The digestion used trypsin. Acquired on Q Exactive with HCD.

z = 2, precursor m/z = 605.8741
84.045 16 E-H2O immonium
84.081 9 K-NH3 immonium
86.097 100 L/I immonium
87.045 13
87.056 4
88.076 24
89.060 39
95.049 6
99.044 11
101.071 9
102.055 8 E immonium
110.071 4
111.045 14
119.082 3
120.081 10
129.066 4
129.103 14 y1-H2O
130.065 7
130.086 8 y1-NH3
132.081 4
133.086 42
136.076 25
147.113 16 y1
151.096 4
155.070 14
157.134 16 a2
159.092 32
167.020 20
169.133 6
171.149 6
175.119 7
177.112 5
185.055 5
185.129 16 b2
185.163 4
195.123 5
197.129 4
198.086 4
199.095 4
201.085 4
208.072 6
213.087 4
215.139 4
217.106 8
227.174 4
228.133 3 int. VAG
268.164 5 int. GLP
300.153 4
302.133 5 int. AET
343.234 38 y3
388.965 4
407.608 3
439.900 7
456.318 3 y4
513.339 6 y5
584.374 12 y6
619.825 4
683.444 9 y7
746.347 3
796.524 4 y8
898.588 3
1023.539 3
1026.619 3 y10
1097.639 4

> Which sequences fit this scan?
{"LAETLVAGLPVK": "high, 99%"}

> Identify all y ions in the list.
y1, y3, y4, y5, y6, y7, y8 and y10.

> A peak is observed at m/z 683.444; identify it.
At m/z 683.444: y7, corresponding to the last 7 residues (VAGLPVK), charge 1+.

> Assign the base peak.
What appears at m/z 86.097 is L/I immonium, namely the immonium ion of leucine or isoleucine.